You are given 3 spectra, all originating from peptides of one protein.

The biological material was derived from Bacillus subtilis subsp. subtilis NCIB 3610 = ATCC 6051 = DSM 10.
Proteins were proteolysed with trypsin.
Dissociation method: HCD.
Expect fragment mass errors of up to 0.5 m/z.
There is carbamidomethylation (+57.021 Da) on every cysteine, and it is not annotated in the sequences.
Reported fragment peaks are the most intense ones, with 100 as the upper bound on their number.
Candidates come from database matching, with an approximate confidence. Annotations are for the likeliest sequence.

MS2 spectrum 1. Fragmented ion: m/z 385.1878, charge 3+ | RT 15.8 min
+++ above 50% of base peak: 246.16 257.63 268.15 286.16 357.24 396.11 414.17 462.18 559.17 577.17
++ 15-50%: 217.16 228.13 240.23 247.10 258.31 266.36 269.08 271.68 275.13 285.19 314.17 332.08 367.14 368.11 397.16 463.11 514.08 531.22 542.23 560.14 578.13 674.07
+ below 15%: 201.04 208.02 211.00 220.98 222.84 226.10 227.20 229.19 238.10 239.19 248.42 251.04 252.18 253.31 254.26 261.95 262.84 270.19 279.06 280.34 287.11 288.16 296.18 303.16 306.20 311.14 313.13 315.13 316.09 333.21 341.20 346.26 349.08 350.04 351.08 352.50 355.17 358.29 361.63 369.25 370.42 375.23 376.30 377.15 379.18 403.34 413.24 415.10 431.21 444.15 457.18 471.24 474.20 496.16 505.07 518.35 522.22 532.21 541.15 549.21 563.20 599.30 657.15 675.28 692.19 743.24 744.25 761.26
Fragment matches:
y2	246.16
y3	375.23
y4	462.18
b2	286.16
b3	414.17
b5	692.19
y2-H2O	228.13
b3-H2O	396.11
b6-H2O	761.26
b4 or y5	577.17
b3-H2O iso1	397.16
b3 iso1	415.10
y4 iso1	463.11
Putative peptide: ERQYDSEVK (99%)

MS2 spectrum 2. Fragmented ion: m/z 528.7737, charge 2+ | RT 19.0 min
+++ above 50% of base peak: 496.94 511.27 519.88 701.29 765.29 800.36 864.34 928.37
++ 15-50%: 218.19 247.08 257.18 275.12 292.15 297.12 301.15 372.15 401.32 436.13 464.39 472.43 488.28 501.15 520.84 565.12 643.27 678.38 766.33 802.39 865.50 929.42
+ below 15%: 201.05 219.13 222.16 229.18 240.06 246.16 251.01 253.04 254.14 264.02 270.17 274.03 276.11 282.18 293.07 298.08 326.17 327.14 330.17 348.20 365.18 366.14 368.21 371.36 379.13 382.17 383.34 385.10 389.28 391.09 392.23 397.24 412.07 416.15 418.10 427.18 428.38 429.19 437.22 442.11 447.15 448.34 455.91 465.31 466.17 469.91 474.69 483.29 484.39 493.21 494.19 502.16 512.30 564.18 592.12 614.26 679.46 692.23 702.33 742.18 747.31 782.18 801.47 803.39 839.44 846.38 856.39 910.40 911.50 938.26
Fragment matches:
y2	218.19
y3	365.18
y4	436.13
y5	565.12
y6	678.38
y7	765.29
y7^2+	383.34
y8	928.37
b2	292.15
b3	379.13
b6	692.23
b7	839.44
b8	910.40
y2-NH3	201.05
y4-H2O	418.10
y7-H2O	747.31
b2-NH3	275.12
a2	264.02
b2-H2O or y5-H2O^2+	274.03
precursor-H2O^2+	519.88
y4 iso1	437.22
y6 iso1	679.46
y7 iso1	766.33
y8 iso1	929.42
Putative peptide: KYSIEAM(+15.99)AK (99%)

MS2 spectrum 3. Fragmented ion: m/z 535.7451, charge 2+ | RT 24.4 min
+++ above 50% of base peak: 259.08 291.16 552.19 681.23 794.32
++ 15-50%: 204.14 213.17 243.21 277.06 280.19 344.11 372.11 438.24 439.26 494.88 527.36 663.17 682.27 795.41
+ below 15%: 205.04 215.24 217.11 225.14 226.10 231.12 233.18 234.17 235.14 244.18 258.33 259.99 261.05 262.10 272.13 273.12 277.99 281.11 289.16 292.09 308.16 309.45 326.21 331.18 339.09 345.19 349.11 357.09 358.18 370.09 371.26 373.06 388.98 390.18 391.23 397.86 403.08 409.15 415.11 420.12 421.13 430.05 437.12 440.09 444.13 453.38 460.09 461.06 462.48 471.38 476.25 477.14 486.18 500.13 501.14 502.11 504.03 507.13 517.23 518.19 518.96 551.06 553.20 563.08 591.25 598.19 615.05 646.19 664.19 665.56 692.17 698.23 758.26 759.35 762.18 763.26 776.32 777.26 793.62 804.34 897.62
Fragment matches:
y2	204.14
y3	291.16
y4	438.24
y5	552.19
y6	681.23
y7	794.32
b2	277.06
b3	390.18
y3-H2O	273.12
y7-H2O	776.32
b2-H2O	259.08
b3-H2O	372.11
b4-H2O	501.14
b3-H2O iso1	373.06
b4-H2O iso1	502.11
y5 iso1	553.20
y6 iso1	682.27
y7 iso1	795.41
Putative peptide: EM(+15.99)LENFSGK (99%)

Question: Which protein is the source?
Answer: Flotillin-like protein FloT (floT, O32076).

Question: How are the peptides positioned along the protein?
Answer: ERQYDSEVK (311-319), KYSIEAMAK (348-356), EMLENFSGK (477-485).

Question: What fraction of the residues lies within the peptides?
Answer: The covered part amounts to 27 of 509 residues (5%).